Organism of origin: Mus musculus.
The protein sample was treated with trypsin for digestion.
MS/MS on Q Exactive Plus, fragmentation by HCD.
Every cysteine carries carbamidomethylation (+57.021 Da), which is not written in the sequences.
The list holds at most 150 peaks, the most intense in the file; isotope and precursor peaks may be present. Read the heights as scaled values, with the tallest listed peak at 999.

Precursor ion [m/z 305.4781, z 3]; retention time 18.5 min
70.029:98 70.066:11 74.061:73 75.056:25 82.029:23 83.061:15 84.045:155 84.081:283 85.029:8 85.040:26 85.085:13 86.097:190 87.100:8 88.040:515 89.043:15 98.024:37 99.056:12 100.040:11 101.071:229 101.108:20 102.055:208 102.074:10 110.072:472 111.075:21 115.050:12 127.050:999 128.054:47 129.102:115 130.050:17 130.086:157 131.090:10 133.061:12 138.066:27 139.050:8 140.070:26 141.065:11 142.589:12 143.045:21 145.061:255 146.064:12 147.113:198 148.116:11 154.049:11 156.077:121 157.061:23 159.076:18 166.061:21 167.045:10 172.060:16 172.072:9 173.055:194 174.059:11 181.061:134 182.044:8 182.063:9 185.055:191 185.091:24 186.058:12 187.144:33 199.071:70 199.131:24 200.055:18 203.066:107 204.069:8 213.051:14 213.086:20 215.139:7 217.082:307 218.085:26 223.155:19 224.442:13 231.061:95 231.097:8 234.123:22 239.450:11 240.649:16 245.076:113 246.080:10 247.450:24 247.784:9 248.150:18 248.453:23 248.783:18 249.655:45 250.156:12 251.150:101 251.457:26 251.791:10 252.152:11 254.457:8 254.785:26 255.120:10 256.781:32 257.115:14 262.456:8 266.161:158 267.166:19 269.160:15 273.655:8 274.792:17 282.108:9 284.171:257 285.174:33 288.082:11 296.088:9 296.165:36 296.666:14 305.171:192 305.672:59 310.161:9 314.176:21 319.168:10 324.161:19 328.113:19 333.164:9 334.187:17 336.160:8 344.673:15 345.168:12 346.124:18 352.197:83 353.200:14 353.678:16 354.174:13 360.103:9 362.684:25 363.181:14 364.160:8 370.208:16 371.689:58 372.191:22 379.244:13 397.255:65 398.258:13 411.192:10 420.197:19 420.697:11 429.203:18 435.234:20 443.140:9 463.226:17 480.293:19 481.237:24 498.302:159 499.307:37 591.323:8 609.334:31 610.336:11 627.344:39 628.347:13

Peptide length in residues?
Residues: 8.

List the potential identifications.
GDDETLHK, probability 99%

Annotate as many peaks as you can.
y1++ 74.061 | E-H2O immonium 84.045 | K-NH3 immonium 84.081 | K-NH3 immonium isotope 85.085 | L/I immonium 86.097 | L/I immonium isotope 87.100 | D immonium 88.040 | D immonium isotope 89.043 | K immonium 101.108 | E immonium 102.055 | H immonium 110.072 | H immonium isotope 111.075 | y1-H2O 129.102 | y1-NH3 130.086 | y1-NH3 isotope 131.090 | y2++ 142.589 | a2 145.061 | a2 isotope 146.064 | y1 147.113 | y1 isotope 148.116 | b2 173.055 | b2 isotope 174.059 | y3++ 199.131 | y4-H2O++ 240.649 | y4++ 249.655 | y4++ isotope 250.156 | y2-H2O 266.161 | y2-H2O isotope 267.166 | y2 284.171 | y2 isotope 285.174 | b3 288.082 | y5++ 314.176 | internal DET-H2O 328.113 | internal TLH-H2O 334.187 | internal DET 346.124 | internal TLH 352.197 | internal TLH isotope 353.200 | internal DDE 360.103 | y6-H2O++ 362.684 | y6++ 371.689 | y6++ isotope 372.191 | y3-H2O 379.244 | y3 397.255 | y3 isotope 398.258 | y7-H2O++ 420.197 | y7-H2O++ isotope 420.697 | y7++ 429.203 | y4-H2O 480.293 | internal ETLH 481.237 | y4 498.302 | y4 isotope 499.307 | y5-H2O 609.334 | y5-H2O isotope 610.336 | y5 627.344 | y5 isotope 628.347

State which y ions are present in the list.
y1, y2, y3, y4, y5, y6 and y7.

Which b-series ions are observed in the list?
b2 and b3.

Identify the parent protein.
Myosin-10 (Myh10, Q61879), residues 1099 to 1106.

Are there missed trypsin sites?
No, none.